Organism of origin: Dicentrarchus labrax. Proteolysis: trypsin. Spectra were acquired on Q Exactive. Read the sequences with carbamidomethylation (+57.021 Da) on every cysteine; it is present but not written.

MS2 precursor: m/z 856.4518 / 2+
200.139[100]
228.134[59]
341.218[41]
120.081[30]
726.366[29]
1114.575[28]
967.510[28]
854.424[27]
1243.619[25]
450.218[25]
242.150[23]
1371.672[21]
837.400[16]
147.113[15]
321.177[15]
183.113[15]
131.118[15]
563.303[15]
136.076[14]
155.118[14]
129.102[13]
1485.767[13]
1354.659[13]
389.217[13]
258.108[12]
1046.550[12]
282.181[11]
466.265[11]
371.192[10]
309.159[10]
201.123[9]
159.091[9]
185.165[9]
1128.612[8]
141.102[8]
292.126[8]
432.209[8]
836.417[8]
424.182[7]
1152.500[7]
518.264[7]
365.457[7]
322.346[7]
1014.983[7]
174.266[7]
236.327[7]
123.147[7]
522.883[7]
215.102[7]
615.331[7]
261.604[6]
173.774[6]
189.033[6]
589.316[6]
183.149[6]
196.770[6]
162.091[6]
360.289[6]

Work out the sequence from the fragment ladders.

Charge 2+ and m/z 856.4518 put the neutral mass of the precursor at 1710.889 Da.

For the y series, read from the C-terminus and start from water plus a proton (19.018):
y1 147.113: +128.095 = K
y3 321.177: +174.064 = a gap consistent with S + S
y4 450.218: +129.041 = E
y5 563.303: +113.085 = L/I
y6 726.366: +163.063 = Y
y7 854.424: +128.058 = Q
y8 967.510: +113.086 = L/I
y9 1114.575: +147.065 = F
y10 1243.619: +129.044 = E
y11 1371.672: +128.053 = Q
From the last y ion to the intact peptide (MH+): 340.22 = an unread stretch

b series from the N-terminal end, starting value H+ (1.007):
b2 228.134: +227.127 = a mass that would fit A + R, or L/I + N, or Q + V
b3 341.218: +113.084 = L/I

Result: <gap 227.127>LQEFLQYLE<gap 174.064>K, incomplete where a mass is shown. L stands for leucine or isoleucine, which have the same mass.

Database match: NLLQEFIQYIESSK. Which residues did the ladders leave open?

The gap of 227.127 is NL, calculated 227.127.
The gap of 174.064 is SS, calculated 174.064.
The whole peptide comes to 1710.883 Da, against 1710.889 measured.

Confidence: very high
Peaks accounted for: 120.081 = immonium F, 129.102 = y1-H2O, 136.076 = immonium Y, 147.113 = y1, 200.139 = a2, 228.134 = b2, 242.150 = internal-LQ, 258.108 = internal-QE, 292.126 = internal-QY, 321.177 = y3, 341.218 = b3, 371.192 = internal-LQE, 389.217 = internal-FIQ, 432.209 = y4-H2O, 450.218 = y4, 518.264 = internal-LQEF, 563.303 = y5, 726.366 = y6, 836.417 = y7-H2O, 837.400 = y7-NH3, 854.424 = y7, 967.510 = y8, 1114.575 = y9, 1243.619 = y10, 1354.659 = y11-NH3, 1371.672 = y11